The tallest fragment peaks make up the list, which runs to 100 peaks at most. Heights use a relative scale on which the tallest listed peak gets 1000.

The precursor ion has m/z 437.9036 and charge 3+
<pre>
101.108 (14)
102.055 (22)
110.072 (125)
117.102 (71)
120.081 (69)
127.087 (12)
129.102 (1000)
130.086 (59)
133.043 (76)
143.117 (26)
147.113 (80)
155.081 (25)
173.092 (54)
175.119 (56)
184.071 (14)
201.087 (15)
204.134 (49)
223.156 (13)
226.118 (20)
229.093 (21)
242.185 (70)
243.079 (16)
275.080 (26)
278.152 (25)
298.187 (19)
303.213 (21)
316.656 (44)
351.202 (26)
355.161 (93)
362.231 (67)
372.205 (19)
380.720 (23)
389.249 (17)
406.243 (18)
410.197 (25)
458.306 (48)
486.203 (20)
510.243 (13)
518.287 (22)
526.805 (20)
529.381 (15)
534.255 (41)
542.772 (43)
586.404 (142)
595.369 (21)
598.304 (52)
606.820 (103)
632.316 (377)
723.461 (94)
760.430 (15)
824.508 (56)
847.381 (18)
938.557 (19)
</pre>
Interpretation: VC[+57.0215]NNTHGLIRK, 99%
Precursor mass error: +0.9 ppm
Explained intensity: 57%
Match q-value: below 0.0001
Protein match: Small ribosomal subunit protein uS14 (DPMN_088642, A0A9D4KWK6)
Taxon: Dreissena polymorpha
Measured neutral mass: 1310.689 Da
Residues whose order the peaks leave open: none
Labelled peaks: 147.11 is y1, 303.21 is y2, 529.38 is y4, 586.40 is y5, 723.46 is y6, 362.23 is y6 2+, 824.51 is y7, 938.56 is y8, 526.81 is y9 2+, 606.82 is y10 2+, 129.10 is y1-H2O, 130.09 is y1-NH3, 518.29 is y9-NH3 2+, 598.30 is y10-NH3 2+, 101.11 is K immonium, 110.07 is H immonium, 133.04 is C(cam) immonium

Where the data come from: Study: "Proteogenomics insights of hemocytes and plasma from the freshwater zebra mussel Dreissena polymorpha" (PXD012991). The biological source of the sample is Dreissena polymorpha. For digestion, trypsin was used. The mass spectrometer was Q Exactive.